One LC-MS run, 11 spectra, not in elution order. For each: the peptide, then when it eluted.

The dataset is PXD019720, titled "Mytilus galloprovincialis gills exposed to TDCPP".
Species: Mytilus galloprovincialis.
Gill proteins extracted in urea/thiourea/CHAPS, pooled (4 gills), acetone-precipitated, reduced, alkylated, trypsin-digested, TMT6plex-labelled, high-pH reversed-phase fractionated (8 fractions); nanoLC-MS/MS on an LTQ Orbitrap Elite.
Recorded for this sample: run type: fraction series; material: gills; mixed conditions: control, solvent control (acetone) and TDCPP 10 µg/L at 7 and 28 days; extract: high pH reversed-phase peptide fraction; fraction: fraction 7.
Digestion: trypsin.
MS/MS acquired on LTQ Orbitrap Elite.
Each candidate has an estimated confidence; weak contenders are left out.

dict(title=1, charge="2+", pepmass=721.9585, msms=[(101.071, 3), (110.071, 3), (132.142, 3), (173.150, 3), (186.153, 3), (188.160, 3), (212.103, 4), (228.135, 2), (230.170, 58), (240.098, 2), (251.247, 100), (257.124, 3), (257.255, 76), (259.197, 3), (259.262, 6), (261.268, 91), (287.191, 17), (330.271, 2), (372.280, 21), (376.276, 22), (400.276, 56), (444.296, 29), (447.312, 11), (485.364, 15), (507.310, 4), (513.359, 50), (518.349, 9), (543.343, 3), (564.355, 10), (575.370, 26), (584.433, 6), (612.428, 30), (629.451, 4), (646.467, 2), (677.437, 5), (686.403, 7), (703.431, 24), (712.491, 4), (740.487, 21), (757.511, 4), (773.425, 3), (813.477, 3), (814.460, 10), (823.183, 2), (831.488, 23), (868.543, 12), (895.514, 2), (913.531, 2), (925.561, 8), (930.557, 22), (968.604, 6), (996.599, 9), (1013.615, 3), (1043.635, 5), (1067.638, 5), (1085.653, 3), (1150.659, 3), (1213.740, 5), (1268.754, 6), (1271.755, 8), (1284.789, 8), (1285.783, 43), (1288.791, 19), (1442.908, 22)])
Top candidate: [TMT6plex]-GLIVQQGAAK[TMT6plex]
Probability correct: 99%
Matched peaks:
101.071,imm Q
228.135,int(VQ)
230.170,tag ion
257.124,int(QQ)
259.197,a1
287.191,b1
372.280,a2
376.276,y1
400.276,b2
447.312,y2
485.364,a3
513.359,b3
518.349,y3
575.370,y4
584.433,a4
612.428,b4
686.403,y5-NH3
703.431,y5
712.491,a5
740.487,b5
814.460,y6-NH3
831.488,y6
868.543,b6
913.531,y7-NH3
925.561,b7
930.557,y7
968.604,a8
996.599,b8
1043.635,y8
1067.638,b9
1442.908,precursor
RT (min): 90.6

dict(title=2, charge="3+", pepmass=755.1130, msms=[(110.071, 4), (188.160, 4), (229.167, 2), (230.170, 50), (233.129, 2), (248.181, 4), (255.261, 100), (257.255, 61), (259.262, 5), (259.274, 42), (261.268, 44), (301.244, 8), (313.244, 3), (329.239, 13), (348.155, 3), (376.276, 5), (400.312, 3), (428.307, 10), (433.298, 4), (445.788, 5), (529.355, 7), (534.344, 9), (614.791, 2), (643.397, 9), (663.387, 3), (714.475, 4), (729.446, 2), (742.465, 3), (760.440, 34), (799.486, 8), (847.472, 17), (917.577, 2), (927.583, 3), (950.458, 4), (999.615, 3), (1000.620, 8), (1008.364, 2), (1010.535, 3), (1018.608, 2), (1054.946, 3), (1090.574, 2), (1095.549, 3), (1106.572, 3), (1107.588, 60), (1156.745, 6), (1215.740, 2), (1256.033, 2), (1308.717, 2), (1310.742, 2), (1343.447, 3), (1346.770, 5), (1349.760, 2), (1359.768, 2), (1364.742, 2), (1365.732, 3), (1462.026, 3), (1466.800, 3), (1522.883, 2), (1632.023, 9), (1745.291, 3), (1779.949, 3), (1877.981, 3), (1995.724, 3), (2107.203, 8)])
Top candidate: [TMT6plex]-VVTNVGK[TMT6plex]PYSPETGK[TMT6plex]
Probability correct: 99%
Matched peaks:
230.170,tag ion
301.244,a1
329.239,b1
348.155,int(PYS)
376.276,y1
400.312,a2
428.307,b2
433.298,y2
529.355,b3
534.344,y3
643.397,b4
663.387,y4
714.475,a5
742.465,b5
760.440,y5
799.486,b6
847.472,y6
1010.535,y7
1107.588,y8
1156.745,b7
RT (min): 97.7

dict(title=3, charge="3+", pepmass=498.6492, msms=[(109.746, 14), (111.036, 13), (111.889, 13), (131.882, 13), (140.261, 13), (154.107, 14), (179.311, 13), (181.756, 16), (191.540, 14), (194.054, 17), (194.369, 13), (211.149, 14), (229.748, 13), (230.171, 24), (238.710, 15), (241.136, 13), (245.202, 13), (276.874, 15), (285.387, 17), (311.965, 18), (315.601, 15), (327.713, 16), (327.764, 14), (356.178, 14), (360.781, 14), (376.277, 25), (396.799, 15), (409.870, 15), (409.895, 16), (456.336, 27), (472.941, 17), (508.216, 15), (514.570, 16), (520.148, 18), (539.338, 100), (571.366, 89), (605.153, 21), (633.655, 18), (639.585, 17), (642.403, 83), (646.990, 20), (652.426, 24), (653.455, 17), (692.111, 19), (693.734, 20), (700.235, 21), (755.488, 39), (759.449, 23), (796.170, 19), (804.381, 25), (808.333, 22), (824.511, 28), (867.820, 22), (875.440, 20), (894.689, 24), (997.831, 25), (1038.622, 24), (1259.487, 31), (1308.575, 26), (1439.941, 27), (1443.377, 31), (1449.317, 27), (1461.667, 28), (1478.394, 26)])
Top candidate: [TMT6plex]-LLDALSLYK[TMT6plex]
Probability correct: 99%
Matched peaks:
230.171,tag ion
376.277,y1
456.336,b2
539.338,y2
571.366,b3
642.403,b4
652.426,y3
755.488,b5
824.511,b6-H2O
RT (min): 187.5

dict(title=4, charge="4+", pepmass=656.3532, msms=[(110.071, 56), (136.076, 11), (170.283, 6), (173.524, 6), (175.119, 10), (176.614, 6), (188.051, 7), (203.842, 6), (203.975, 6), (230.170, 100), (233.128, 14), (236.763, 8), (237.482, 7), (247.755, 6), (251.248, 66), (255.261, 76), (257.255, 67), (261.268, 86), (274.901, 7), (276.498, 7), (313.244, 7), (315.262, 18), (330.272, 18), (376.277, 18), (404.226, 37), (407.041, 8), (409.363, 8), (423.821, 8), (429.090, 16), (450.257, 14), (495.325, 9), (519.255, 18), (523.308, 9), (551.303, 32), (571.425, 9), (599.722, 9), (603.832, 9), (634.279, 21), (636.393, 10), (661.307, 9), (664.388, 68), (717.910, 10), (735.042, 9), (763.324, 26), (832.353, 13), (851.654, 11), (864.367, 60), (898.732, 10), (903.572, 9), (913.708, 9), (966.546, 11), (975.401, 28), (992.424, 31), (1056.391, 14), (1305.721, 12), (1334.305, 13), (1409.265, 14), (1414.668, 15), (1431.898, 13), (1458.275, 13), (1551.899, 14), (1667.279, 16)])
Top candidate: [TMT6plex]-GYTIHK[TMT6plex]VPYIQTEDDTGAR
Probability correct: 99%
Matched peaks:
110.071,imm H
136.076,imm Y
175.119,y1
230.170,tag ion
404.226,y4
450.257,b2
519.255,y5
523.308,a3
551.303,b3
634.279,y6
636.393,a4
664.388,b4
763.324,y7
864.367,y8
975.401,y9-NH3
992.424,y9
RT (min): 98.8

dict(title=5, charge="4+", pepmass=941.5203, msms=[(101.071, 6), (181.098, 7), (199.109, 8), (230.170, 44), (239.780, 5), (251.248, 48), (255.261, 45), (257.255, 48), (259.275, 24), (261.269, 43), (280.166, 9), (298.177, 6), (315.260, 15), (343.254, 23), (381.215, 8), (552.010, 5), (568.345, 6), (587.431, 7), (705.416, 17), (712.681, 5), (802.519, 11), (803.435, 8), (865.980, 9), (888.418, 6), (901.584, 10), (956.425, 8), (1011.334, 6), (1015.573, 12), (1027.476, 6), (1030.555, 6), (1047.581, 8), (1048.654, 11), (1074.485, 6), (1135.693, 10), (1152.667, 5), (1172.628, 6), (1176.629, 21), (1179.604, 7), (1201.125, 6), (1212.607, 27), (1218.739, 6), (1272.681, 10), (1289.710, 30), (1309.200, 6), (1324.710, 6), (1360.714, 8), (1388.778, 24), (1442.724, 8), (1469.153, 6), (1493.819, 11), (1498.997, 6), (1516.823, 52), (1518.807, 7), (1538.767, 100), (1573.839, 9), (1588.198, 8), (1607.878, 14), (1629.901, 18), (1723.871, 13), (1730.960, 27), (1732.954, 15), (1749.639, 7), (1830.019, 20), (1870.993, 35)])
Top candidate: [TMT6plex]-K[TMT6plex]SQVFSTAADNQPTVTIQVLEGERPMTK[TMT6plex]
Probability correct: 99%
Matched peaks:
101.071,imm Q
230.170,tag ion
280.166,int(PTV-H2O)
298.177,int(PTV)
568.345,b6^2
587.431,b1
705.416,y4
802.519,b3
865.980,y13^2
901.584,b4
1030.555,y26^3
1047.581,y7
1048.654,b5
1135.693,b6
1176.629,y8
1218.739,b7-H2O
1272.681,y9-NH3
1289.710,y9
1388.778,y10
1493.819,b10
1516.823,y11
1607.878,b11
1629.901,y12
1730.960,y13
1830.019,y14
RT (min): 144.1

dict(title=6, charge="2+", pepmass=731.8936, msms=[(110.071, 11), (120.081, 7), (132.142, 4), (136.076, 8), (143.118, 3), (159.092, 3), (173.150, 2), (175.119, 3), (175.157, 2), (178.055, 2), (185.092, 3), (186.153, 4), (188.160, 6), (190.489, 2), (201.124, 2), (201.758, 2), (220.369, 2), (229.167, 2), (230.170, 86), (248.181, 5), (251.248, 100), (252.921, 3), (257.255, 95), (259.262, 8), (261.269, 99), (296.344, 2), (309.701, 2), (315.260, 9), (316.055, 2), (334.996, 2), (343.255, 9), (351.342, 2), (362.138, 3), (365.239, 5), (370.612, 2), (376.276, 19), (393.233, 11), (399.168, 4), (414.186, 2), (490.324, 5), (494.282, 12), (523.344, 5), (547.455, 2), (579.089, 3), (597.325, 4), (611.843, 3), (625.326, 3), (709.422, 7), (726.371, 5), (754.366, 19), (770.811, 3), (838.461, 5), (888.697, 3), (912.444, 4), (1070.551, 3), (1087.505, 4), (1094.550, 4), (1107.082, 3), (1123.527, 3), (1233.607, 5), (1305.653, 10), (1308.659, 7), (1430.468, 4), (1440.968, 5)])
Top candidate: [TMT6plex]-YTMEWFK[TMT6plex]
Probability correct: 99%
Matched peaks:
120.081,imm F
136.076,imm Y
159.092,imm W
230.170,tag ion
365.239,a1
376.276,y1
393.233,b1
494.282,b2
523.344,y2
597.325,a3
625.326,b3
709.422,y3
726.371,a4
754.366,b4
838.461,y4
1070.551,y6
1087.505,b6
RT (min): 156.1

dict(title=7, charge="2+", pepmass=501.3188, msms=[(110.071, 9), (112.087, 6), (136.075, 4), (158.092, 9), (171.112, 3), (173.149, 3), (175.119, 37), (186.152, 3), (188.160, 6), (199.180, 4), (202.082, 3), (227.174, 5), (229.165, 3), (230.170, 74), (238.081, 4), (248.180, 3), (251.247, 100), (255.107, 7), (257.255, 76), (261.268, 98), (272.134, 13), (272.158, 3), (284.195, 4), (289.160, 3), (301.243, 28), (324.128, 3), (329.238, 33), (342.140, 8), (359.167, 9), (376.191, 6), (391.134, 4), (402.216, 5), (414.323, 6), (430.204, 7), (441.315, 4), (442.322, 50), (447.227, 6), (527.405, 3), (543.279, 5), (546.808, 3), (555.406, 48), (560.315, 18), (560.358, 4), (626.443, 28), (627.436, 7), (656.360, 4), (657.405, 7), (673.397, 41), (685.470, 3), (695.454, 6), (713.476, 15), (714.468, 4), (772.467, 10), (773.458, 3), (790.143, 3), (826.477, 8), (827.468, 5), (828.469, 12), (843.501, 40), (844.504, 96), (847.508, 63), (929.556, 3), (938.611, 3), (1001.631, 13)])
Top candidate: [TMT6plex]-VILASNR
Probability correct: 99%
Matched peaks:
112.087,imm R-NH3
158.092,y1-NH3
175.119,y1
230.170,tag ion
272.134,y2-NH3
272.158,int(LAS)
289.160,y2
301.243,a1
329.238,b1
359.167,y3-NH3
376.191,y3
414.323,a2
430.204,y4-NH3
442.322,b2
447.227,y4
527.405,a3
555.406,b3
560.315,y5
626.443,b4
673.397,y6
713.476,b5
1001.631,precursor
RT (min): 69.7

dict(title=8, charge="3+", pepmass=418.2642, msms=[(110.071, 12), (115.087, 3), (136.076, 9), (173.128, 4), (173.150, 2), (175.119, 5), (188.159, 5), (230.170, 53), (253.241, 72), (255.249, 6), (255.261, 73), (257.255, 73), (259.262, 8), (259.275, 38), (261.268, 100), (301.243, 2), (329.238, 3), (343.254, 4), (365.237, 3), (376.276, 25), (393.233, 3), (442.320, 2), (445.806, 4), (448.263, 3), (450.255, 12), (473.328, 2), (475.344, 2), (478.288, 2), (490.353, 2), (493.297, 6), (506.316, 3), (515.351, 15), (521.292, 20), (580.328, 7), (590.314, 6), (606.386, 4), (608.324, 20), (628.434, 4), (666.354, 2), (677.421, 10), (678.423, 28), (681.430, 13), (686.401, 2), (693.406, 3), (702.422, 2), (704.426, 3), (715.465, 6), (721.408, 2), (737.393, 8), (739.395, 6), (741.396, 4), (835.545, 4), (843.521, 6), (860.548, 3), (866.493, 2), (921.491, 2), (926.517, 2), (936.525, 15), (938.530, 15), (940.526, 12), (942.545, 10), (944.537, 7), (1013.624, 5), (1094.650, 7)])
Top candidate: [TMT6plex]-YGASLRK[TMT6plex]
Probability correct: 99%
Matched peaks:
136.076,imm Y
230.170,tag ion
365.237,a1
376.276,y1
393.233,b1
450.255,b2
493.297,a3
515.351,y2-NH3
521.292,b3
580.328,a4
590.314,b4-H2O
608.324,b4
628.434,y3-NH3
715.465,y4-NH3
721.408,b5
843.521,y6-NH3
860.548,y6
RT (min): 56.7

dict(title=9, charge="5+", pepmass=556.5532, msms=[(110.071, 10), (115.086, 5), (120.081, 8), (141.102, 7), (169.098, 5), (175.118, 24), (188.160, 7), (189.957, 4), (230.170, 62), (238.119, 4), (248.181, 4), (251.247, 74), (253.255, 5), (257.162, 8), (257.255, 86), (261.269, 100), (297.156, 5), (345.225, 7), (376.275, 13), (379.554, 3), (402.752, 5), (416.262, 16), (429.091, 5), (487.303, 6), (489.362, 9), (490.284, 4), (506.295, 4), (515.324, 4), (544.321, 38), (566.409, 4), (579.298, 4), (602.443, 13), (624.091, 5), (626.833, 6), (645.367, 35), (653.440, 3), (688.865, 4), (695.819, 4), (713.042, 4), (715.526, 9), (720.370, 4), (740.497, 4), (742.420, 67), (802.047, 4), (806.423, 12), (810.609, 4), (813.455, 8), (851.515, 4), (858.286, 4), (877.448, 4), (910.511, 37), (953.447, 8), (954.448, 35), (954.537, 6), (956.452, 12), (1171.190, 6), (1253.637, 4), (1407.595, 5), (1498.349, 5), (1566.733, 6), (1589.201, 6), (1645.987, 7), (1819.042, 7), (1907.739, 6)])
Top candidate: [TMT6plex]-K[TMT6plex]K[TMT6plex]IEPVEK[TMT6plex]PAPTGAAAVR
Probability correct: 99%
Matched peaks:
175.118,y1
230.170,tag ion
257.162,y2-NH3
345.225,y3
416.262,y4
487.303,y5
544.321,y6
645.367,y7
742.420,y8
813.455,y9
851.515,int(PVEK[TMT6plex]PA)
910.511,y10
RT (min): 75.4

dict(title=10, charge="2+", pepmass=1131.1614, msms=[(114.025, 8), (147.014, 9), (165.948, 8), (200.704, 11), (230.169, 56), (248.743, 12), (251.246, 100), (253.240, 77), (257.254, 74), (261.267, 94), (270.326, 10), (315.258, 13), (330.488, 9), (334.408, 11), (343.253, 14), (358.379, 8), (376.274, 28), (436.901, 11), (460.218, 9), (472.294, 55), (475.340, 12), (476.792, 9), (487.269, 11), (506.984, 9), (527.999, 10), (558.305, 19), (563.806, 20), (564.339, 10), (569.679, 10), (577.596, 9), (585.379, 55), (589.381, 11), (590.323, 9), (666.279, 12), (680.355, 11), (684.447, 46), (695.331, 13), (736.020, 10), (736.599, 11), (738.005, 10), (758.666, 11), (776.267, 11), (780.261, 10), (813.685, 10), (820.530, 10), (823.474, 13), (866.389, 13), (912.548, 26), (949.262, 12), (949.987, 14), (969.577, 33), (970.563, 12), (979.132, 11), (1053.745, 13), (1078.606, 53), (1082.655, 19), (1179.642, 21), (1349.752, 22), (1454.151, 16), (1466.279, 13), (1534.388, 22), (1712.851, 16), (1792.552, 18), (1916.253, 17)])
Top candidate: [TMT6plex]-IEIVLDGLTPGTAYNVK[TMT6plex]
Probability correct: 99%
Matched peaks:
230.169,tag ion
315.258,a1
343.253,b1
376.274,y1
472.294,b2
475.340,y2
585.379,b3
589.381,y3
590.323,y9^2
684.447,b4
823.474,y5
912.548,b6
969.577,b7
1078.606,y8
1082.655,b8
1179.642,y9
1349.752,y11
RT (min): 196.9

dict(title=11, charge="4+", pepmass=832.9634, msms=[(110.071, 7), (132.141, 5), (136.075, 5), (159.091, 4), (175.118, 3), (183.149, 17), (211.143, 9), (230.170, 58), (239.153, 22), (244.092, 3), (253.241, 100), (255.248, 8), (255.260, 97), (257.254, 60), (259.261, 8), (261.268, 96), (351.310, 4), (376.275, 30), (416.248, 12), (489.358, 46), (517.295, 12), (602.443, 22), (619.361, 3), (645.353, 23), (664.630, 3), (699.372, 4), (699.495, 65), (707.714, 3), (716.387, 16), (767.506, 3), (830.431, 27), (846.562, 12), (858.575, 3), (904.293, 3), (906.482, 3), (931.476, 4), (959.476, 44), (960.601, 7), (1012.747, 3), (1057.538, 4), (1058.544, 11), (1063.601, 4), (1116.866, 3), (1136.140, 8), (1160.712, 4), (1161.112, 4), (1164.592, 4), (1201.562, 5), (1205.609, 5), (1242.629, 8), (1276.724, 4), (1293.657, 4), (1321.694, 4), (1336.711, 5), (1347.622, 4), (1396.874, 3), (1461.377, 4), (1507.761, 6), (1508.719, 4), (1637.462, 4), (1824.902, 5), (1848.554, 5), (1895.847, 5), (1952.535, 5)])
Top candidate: [TMT6plex]-WTQANEVFYGK[TMT6plex]DRDTVNFPILK[TMT6plex]
Probability correct: 99%
Matched peaks:
136.075,imm Y
159.091,imm W
230.170,tag ion
376.275,y1
416.248,b1
489.358,y2
517.295,b2
602.443,y3
645.353,b3
699.495,y4
716.387,b4
830.431,b5
846.562,y5
931.476,a6
959.476,b6
960.601,y6
1058.544,b7
1136.140,y15^2
1160.712,y8
1205.609,b8
RT (min): 164.5